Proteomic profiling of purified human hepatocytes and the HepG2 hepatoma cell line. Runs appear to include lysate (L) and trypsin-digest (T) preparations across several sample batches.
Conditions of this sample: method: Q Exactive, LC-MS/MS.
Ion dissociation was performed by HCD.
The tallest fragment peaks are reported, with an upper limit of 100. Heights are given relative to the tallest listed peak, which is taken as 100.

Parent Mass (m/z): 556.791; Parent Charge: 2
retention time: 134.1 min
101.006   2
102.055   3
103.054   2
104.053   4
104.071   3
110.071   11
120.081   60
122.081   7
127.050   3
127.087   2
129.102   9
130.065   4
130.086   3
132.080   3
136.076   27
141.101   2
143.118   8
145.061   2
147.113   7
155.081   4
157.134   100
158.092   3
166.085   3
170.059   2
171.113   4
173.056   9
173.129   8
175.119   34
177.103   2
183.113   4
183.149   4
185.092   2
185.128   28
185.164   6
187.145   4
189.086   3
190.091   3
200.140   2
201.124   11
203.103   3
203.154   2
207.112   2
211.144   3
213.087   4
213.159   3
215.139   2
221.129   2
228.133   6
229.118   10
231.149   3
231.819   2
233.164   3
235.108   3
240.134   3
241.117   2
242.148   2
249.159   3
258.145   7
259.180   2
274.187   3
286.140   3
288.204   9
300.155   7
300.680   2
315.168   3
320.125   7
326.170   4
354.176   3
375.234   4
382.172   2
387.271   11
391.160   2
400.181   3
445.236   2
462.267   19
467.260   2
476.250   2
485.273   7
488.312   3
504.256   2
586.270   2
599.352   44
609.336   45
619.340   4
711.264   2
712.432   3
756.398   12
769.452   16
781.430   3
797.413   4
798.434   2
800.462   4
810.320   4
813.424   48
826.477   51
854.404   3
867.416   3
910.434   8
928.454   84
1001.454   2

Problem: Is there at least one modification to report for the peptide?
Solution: No, none.

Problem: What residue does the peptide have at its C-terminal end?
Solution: R = arginine.

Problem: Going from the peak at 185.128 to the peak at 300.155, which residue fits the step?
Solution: The two peaks differ by 115.027; this matches aspartate (D), residue mass 115.027.

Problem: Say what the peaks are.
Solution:
175.119 y1 +R
288.204 y2 +I
375.234 y3 +S
462.267 y4 +S
609.336 y5 +F
756.398 y6 +F
813.424 y7 +G
928.454 y8 +D
185.128 b2 +AL
300.155 b3 +D
158.092 y1-NH3
445.236 y4-NH3
910.434 y8-H2O
157.134 a2
145.061 DG-CO internal
173.056 DG internal
173.129 SI-CO internal
183.113 SI-H2O internal
201.124 SI internal
207.112 FS-CO internal
229.118 LD internal
235.108 FS internal
286.140 LDG internal
320.125 DGF internal
120.081 imm(F)

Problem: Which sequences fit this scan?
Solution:
#1 ALDGFFSSIR: 0.99